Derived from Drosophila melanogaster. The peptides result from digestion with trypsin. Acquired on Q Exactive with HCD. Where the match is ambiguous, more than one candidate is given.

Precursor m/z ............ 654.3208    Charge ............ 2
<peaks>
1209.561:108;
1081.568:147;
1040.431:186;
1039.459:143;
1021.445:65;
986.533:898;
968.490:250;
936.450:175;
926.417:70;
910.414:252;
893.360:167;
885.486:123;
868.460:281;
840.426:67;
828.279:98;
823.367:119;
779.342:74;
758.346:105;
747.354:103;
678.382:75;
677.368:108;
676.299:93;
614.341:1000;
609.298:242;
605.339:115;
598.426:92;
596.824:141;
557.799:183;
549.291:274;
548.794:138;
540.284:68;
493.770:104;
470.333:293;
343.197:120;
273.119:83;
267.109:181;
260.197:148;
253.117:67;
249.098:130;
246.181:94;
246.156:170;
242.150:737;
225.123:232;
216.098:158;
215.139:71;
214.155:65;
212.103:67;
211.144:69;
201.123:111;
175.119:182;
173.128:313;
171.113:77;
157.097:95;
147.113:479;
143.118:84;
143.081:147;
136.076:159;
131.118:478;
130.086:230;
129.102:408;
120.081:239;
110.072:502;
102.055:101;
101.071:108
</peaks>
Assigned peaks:
immonium F	120.081
y(1)	175.119
y(8)	936.450
b(2)	216.098
y(7)	823.367
y(6)	676.299
b(3)	273.119
Possible peptides:
  NTGVLFANDSNR	0.98
Modifications: none | Theoretical neutral mass: 1306.6266 Da | Matched intensity: 8% | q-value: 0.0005 | From protein: LD11307p (Dmel\CG8545, A1Z909) | Order not fixed by the main ion series: N1-T2, A7-N11